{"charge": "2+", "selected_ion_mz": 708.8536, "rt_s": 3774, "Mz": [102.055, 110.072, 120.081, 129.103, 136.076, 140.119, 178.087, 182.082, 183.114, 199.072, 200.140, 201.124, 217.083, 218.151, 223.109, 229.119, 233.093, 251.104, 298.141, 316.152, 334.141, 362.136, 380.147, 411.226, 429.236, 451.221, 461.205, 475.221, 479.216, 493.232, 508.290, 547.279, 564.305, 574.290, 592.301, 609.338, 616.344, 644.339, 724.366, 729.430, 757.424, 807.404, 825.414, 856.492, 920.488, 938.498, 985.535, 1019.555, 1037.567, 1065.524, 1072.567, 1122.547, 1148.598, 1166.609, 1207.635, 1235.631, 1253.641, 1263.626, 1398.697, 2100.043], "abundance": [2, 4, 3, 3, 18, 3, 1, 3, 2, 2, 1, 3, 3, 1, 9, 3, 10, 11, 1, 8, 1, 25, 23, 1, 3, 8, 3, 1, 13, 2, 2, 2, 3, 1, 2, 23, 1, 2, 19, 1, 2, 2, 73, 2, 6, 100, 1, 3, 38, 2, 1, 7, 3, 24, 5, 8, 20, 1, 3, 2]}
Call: YSEVLTDTRGLY [almost certain, 99%]
Formula: C63H97N15O22; Calculated mass: 1415.6933 Da; Intensity explained: 92%; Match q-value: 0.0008; Protein: Proline-rich protein 7 (PRR7, Q8TB68); Position in protein: 166-177; Taxon: Homo sapiens; Stretches of unproven order: none
What each peak is: 938.498: y8, 825.414: y7, 1037.567: y9, 362.136: b3-18, 1166.609: y10, 609.338: y5, 380.147: b3, 1253.641: y11, 724.366: y6, 136.076: imm Y, 479.216: b4, 251.104: b2, 233.093: b2-18, 223.109: a2, 451.221: a4, 1235.631: b11, 316.152: internal-SEV, 1122.547: b10, 920.488: y8-18, 1207.635: a11, 182.082: y1, 217.083: internal-SE, 229.119: internal-EV, 564.305: a5, 201.124: internal-EV-28, 429.236: internal-SEVL, 1148.598: y10-18, 1019.555: y9-18, 461.205: b4-18, 592.301: b5, 1065.524: b9, 199.072: internal-SE-18, 102.055: imm E, 807.404: y7-18, 508.290: y4, 574.290: b5-18, 298.141: internal-SEV-18

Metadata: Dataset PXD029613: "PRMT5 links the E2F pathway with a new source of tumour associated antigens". Material from Homo sapiens was analysed. Sample details: strain: HCT116; material: colon cancer cells. Measurement was carried out with no protease digestion. Instrument = Orbitrap Fusion Lumos.